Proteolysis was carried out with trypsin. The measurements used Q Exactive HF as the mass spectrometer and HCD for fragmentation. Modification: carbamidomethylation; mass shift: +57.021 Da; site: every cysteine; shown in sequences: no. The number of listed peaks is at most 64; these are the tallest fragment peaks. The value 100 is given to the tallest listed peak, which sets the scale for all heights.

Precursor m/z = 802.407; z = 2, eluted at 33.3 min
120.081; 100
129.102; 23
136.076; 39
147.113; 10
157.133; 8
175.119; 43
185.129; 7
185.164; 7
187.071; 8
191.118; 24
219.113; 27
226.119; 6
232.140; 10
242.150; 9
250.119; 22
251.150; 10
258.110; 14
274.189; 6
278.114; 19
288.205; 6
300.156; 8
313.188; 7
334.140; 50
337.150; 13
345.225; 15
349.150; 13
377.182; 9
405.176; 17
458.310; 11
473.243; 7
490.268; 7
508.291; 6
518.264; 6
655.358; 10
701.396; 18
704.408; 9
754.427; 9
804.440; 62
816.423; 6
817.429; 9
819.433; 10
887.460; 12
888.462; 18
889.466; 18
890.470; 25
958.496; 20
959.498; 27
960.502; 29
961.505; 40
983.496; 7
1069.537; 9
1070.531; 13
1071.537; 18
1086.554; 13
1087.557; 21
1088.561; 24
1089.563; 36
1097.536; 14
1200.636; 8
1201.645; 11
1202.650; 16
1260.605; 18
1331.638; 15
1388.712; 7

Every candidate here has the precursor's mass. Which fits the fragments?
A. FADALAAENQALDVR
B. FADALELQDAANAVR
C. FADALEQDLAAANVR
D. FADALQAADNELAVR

Answer: D

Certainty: secure
Annotated peaks:
Imm-F	120.08
b3	334.14
y1	175.12
b2	219.11
a2	191.12
y9	958.50
y6	701.40
b4	405.18
y3	345.23
internal ADA	258.11
y10	1086.55
y8	887.46
y4	458.31
a4	377.18
y10-NH3	1069.54
internal DAL	300.16
a5	490.27
internal ALQ	313.19
y2	274.19
y7	816.42
b5	518.26